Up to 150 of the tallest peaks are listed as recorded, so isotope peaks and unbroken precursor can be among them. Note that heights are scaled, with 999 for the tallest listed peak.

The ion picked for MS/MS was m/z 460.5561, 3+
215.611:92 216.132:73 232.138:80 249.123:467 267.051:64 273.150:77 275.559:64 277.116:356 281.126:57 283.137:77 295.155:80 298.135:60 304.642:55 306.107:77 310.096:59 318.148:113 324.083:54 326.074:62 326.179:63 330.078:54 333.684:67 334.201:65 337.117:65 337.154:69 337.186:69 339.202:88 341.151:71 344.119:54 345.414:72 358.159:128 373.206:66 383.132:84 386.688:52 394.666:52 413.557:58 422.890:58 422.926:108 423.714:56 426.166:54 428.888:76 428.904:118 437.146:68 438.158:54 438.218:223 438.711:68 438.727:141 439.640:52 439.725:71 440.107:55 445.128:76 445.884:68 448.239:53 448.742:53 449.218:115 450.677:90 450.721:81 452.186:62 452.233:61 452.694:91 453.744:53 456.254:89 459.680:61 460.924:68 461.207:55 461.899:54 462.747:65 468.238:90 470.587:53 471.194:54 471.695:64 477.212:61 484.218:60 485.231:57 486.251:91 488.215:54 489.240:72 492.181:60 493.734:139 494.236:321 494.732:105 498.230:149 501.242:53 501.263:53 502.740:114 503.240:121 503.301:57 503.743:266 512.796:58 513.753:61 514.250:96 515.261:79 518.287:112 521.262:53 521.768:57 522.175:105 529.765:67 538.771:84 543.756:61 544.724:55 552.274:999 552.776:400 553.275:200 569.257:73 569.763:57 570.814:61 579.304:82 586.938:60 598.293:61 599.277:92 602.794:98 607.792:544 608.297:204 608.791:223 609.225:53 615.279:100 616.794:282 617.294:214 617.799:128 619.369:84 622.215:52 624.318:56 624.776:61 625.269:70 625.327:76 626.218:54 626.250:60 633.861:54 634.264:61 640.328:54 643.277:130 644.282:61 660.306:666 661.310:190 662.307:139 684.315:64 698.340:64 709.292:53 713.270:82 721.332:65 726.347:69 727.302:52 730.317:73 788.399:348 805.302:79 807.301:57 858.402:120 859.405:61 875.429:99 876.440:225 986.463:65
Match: FEVESKGNNNNK
ID confidence: 99%
Molecular formula: C57H90N18O22
Theoretical neutral mass: 1378.6477 Da
Mass error: -0.9 ppm
Share of listed intensity explained: 42%
Cleavages seen: 8 of 11
Protein's organism: Cicer arietinum
Cleavage: one end was not made by the enzyme
Assigned peaks:
216.132 int(SK)
249.123 a2
277.116 b2
358.159 int(EVE)
438.218 y8²⁺
489.240 y4
493.734 y9-H2O²⁺
502.740 y9²⁺
503.240 b9²⁺
543.756 y10-NH3²⁺
552.274 y10²⁺
552.776 y10²⁺ 13C
553.275 y10²⁺ 13C2
607.792 y11-H2O²⁺
608.297 y11-H2O²⁺ 13C
616.794 y11²⁺
617.294 y11²⁺ 13C
617.799 y11²⁺ 13C2
643.277 y6-NH3
644.282 y6-NH3 13C
660.306 y6
661.310 y6 13C
662.307 y6 13C2
788.399 y7
858.402 y8-NH3
859.405 y8-NH3 13C
875.429 y8
986.463 y9-H2O

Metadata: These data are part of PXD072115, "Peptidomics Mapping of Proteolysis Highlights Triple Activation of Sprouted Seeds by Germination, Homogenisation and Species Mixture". Measured on timsTOF Pro.